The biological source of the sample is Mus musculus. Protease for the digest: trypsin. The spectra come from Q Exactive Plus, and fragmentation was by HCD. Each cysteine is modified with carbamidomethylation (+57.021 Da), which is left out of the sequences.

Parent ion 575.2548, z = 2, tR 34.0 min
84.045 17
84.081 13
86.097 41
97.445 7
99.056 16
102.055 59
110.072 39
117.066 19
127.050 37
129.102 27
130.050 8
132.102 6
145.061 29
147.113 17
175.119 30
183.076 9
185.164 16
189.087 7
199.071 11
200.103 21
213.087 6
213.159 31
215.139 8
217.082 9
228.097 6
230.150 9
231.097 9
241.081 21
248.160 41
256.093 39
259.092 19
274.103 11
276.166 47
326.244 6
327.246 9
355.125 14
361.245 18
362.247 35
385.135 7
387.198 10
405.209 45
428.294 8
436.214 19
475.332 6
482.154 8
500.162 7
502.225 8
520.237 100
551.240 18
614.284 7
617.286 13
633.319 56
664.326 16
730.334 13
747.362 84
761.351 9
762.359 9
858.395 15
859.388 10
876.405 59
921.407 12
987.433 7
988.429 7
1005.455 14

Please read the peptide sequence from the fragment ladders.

The precursor's neutral mass is 1148.495 Da, given m/z 575.2548 and charge 2+.

y-ion ladder, read starting at the C-terminus, from H2O plus a proton (19.018):
y1 175.119: +156.101 = R
y2 276.166: +101.047 = T
y3 405.209: +129.043 = E
y4 520.237: +115.028 = D
y5 633.319: +113.082 = L/I
y6 747.362: +114.043 = N
y7 876.405: +129.043 = E
y8 1005.455: +129.050 = E
Step from the last y ion to MH+: 144.05 = perhaps G + S (order unknown)

b series from the N-terminal end, starting value H+ (1.007):
b2 145.061: +144.054 = perhaps G + S (order unknown)
b3 274.103: +129.042 = E

That gives [144.054 Da]EENLDETR; these steps do not settle the rest. Leu and Ile weigh the same, so both are written L.

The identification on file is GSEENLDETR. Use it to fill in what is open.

Gap 144.054 -> GS (144.053)
Its calculated mass is 1148.495 Da, and the precursor gives 1148.495.

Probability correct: 0.99
What each peak is: 84.045 imm E-H2O, 86.097 imm L/I, 102.055 imm E, 117.066 a2, 127.050 b2-H2O, 145.061 b2, 175.119 y1, 189.087 internal SE-CO, 199.071 internal SE-H2O, 213.087 internal ET-H2O, 217.082 internal SE, 231.097 internal ET, 241.081 internal EE-H2O, 256.093 b3-H2O, 259.092 internal EE, 274.103 b3, 276.166 y2, 385.135 b4-H2O, 387.198 y3-H2O, 405.209 y3, 500.162 b5-NH3, 502.225 y4-H2O, 520.237 y4, 633.319 y5, 730.334 y6-NH3, 747.362 y6, 858.395 y7-H2O, 876.405 y7, 987.433 y8-H2O, 988.429 y8-NH3, 1005.455 y8